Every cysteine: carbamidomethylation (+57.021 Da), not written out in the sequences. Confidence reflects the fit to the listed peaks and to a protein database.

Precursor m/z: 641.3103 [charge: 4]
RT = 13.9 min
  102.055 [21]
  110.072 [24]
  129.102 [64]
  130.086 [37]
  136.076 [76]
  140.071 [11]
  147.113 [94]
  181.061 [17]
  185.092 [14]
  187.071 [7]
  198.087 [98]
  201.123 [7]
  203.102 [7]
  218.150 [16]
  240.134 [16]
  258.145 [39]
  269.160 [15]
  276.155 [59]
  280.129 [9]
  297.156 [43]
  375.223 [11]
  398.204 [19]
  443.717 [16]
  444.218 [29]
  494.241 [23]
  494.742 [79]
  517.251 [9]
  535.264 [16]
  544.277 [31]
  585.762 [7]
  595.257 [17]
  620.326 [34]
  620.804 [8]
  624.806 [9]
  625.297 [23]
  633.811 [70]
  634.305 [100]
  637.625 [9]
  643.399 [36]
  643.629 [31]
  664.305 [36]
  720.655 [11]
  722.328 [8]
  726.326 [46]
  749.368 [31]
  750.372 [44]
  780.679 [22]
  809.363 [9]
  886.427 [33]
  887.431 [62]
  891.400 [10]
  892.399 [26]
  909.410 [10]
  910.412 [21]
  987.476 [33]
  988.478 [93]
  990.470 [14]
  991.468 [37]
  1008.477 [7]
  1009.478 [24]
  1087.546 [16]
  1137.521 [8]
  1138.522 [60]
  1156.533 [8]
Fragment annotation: {"102.055": "imm(E)", "110.072": "imm(H)", "129.102": "y1-H2O", "130.086": "y1-NH3", "136.076": "imm(Y)", "147.113": "y1", "258.145": "y2-H2O", "276.155": "y2", "375.223": "y3", "443.717": "y8++", "494.241": "y9++", "535.264": "y10-NH3++", "620.326": "y6", "749.368": "y7", "886.427": "y8", "987.476": "y9", "991.468": "b16-H2O++", "1008.477": "y17-NH3++"}
Putative peptide: QWKSHRSYSCRVTHEGSTVEK
Confidence: 0.90
Calculated monoisotopic mass: 2561.2194 Da
Mass error: -2.8 ppm
Matched intensity: 34%
Bond coverage: 7 of 20
Source protein: Immunoglobulin lambda constant 7 (IGLC7, A0M8Q6)
Measured neutral mass: 2561.212 Da
Stretches of unproven order: Q1-V12, G16-T18

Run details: The sample under study is from Homo sapiens. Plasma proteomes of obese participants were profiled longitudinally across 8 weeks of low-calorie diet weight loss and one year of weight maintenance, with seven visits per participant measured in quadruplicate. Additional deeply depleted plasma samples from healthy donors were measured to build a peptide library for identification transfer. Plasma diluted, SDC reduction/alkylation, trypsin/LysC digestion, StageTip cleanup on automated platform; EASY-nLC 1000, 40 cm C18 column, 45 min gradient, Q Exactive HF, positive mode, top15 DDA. Sample conditions: material: blood plasma; clinical group: obesity; extract: undepleted plasma digest. Dissociation method: HCD.